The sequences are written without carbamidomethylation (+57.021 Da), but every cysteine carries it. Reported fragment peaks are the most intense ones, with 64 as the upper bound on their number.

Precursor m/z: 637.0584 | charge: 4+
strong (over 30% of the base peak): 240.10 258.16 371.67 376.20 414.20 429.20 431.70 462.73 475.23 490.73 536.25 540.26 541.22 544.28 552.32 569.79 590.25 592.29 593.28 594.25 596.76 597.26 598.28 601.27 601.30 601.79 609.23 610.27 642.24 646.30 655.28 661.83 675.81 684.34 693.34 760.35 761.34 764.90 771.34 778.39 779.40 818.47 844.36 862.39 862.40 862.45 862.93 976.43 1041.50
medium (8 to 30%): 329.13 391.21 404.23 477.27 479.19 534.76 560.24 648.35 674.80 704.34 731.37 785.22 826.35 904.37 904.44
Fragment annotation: 475.23 -> y3, 646.30 -> y5, 760.35 -> y6, 544.28 -> b9^2, 601.30 -> b10^2, 693.34 -> b12^2, 844.36 -> y7-NH3, 391.21 -> b4-H2O, 592.29 -> b10-H2O^2, 684.34 -> b12-H2O^2
Ranking:
- GHTLIWHNQNPSWLTNGNWNR [strong]
Modifications: none | Elemental formula: C114H161N37O31 | Matched intensity: 16% | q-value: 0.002 | Measured neutral mass: 2544.204 Da

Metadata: The sample is from Acetivibrio thermocellus DSM 2360. For digestion, trypsin was used. These spectra were measured on timsTOF HT.